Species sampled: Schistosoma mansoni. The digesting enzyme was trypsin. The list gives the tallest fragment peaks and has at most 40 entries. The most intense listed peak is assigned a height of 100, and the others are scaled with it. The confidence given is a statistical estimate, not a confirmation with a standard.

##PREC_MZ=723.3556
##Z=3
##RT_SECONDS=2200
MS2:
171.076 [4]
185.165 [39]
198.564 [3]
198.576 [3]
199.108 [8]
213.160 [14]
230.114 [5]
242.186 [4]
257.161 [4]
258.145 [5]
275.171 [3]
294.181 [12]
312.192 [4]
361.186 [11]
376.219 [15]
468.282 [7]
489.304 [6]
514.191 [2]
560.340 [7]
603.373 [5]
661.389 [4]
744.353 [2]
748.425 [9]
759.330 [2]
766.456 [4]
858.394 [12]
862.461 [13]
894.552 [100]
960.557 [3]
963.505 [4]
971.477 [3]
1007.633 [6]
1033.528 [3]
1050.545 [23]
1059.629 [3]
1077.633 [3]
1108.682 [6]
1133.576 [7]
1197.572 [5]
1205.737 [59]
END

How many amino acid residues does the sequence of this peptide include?
Number of residues: 22.

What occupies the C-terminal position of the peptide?
The residue is lysine (K).

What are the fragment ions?
275.171 = y2 +QK; 376.219 = y3 +T; 489.304 = y4 +L; 560.340 = y5 +A; 661.389 = y6 +T; 748.425 = y7 +S; 862.461 = y8 +N; 963.505 = y9 +T; 1050.545 = y10 +S; 1197.572 = y11 +M[Oxidation]; 213.160 = b2 +LV; 744.353 = b9; 858.394 = b10 +N; 971.477 = b11 +L; 257.161 = y2-H2O; 258.145 = y2-NH3; 1033.528 = y10-NH3; 1133.576 = y11-CH4SO; 185.165 = a2

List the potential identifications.
LVSGSGGADNLM[Oxidation]STNSTALTQK
Certainty: almost certain, 99%
Probable co-eluting peptide: IKPTIPGGRLPAVK/2 at m/z 723.96, with 242.186 = b2; 894.552 = y9; 1007.633 = y10; 1108.682 = y11; 1205.737 = y12